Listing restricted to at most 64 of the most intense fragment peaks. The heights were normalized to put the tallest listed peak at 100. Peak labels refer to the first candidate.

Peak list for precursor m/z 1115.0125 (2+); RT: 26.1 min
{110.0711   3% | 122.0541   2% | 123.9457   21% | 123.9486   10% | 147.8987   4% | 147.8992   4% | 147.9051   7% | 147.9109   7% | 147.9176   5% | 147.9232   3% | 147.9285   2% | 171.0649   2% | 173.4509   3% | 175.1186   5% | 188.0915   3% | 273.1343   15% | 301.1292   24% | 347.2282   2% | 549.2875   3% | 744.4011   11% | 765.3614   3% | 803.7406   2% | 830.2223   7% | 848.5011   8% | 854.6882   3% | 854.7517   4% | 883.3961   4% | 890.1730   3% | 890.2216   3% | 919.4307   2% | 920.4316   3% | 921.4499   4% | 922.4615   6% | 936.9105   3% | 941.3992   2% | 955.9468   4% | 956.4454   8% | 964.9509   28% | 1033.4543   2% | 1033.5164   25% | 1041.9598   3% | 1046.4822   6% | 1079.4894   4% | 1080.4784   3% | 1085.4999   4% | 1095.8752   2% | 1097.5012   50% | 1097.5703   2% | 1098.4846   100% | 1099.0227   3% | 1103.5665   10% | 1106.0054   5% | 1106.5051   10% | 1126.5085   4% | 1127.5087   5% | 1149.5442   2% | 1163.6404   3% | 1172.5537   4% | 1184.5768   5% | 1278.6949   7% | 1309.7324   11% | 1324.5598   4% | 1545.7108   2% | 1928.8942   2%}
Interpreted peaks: 964.9509 y19^2 | 301.1292 b2 | 273.1343 a2 | 1106.5051 prec-NH3^2 | 956.4454 y19-NH3^2 | 1046.4822 y20^2 | 1106.0054 prec-H2O^2 | 1172.5537 y11 | 921.4499 y9 | 955.9468 y19-H2O^2 | 110.0711 imm(H) | 1041.9598 b20^2 | 549.2875 y5 | 765.3614 y7 | 1928.8942 y19 | 1033.4543 b20-NH3^2 | 347.2282 y3 | 1545.7108 y15
Ranked matches: {"HYPNTASQSAHNGVSESDSIK": "90%"}
Precursor error: +0.5 ppm | Cleavages seen: 9 of 20 | From protein: DUF2335 domain-containing protein (SMUL_1161, A0AA86AKL9) | Protein's organism: Sulfurospirillum multivorans | Observed mass: 2228.010 Da | Stretches of unproven order: P3-A6, S7-A10, H11-N12, G13-V14, S15-E16, S17-D18, S19-I20

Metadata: Species listed for the study: Sulfurospirillum multivorans and Sulfurospirillum cavolei NBRC 109482. The sample: material: cells; extract: crude extract, short SDS gel cleanup. Proteolysis: trypsin. Mass spectrometer: Orbitrap Fusion. Fragmentation method: HCD.